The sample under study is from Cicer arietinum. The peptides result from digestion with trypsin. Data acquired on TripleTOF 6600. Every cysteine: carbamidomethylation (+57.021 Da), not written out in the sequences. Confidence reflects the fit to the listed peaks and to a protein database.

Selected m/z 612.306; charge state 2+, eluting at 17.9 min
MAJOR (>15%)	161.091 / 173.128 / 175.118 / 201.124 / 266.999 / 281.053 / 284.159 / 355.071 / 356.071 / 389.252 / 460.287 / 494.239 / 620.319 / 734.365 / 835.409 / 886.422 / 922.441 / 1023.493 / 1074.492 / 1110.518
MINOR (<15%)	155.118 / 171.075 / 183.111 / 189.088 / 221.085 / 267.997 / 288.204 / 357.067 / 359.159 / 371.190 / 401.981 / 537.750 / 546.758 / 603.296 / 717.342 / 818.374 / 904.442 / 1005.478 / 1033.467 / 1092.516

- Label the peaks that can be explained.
  175.118 [y1], 288.204 [y2], 389.252 [y3], 460.287 [y4], 620.319 [y5], 734.365 [y6], 835.409 [y7], 922.441 [y8], 1023.493 [y9], 1110.518 [y10], 201.124 [b2], 717.342 [y6-NH3], 818.374 [y7-NH3], 904.442 [y8-H2O], 1005.478 [y9-H2O], 1092.516 [y10-H2O], 546.758 [y10-H2O++], 183.111 [b2-H2O], 284.159 [b3-H2O], 371.190 [b4-H2O], 173.128 [a2], 603.296 [p-H2O++], 161.091 [int(ST-CO)], 171.075 [int(ST-H2O)], 189.088 [int(ST)]

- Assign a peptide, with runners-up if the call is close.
  ISTSTNCATIR
Probability correct: 99%